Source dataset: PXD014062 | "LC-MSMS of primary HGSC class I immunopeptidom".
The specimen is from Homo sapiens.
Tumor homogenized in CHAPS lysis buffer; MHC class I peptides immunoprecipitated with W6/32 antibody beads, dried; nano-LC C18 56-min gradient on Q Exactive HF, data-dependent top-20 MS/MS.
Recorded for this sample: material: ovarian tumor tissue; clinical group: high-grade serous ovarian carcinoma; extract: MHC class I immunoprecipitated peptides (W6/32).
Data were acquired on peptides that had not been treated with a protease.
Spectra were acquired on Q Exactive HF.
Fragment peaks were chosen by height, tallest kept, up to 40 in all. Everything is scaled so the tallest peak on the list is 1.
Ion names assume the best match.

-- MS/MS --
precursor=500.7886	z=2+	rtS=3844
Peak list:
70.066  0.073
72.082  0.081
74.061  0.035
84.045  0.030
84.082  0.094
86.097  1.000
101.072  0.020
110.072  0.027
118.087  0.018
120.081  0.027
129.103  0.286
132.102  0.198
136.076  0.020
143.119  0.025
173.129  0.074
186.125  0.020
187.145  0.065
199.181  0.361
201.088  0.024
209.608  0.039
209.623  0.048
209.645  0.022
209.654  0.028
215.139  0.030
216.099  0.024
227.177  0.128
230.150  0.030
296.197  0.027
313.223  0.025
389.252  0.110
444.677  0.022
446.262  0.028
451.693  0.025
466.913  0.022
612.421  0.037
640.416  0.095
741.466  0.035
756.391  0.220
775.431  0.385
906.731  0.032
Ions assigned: no assignments
Match: not identified
Measured neutral mass: 999.563 Da